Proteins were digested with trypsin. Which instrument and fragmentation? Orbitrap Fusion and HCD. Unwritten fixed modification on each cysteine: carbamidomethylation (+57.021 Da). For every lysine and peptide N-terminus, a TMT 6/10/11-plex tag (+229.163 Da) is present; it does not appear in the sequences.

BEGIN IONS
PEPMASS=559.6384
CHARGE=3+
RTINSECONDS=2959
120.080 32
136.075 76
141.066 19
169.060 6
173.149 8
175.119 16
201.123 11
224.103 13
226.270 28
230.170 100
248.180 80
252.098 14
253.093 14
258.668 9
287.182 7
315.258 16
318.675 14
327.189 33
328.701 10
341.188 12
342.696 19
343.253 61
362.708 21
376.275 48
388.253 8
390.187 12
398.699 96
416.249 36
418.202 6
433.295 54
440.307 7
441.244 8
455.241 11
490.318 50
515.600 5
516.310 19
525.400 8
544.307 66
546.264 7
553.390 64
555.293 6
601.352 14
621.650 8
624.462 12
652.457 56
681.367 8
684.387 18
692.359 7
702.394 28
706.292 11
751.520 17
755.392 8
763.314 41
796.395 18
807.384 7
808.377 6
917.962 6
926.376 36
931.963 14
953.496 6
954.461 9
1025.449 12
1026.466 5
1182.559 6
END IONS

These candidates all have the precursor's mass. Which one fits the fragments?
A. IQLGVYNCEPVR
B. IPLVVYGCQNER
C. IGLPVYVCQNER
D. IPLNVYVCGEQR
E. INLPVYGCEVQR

Best fit: B
The counts of b and y ions that match are 2 for A, 12 for B, 5 for C, 4 for D and 2 for E.

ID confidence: 0.99
Explained peaks: {"136.075": "imm Y", "175.119": "y1+", "230.170": "tag ion", "315.258": "a1+", "343.253": "b1+", "418.202": "y3+", "440.307": "b2+", "525.400": "a3+", "546.264": "y4+", "553.390": "b3+", "624.462": "a4+", "652.457": "b4+", "706.292": "y5+", "751.520": "b5+", "763.314": "y6+", "926.376": "y7+", "1025.449": "y8+"}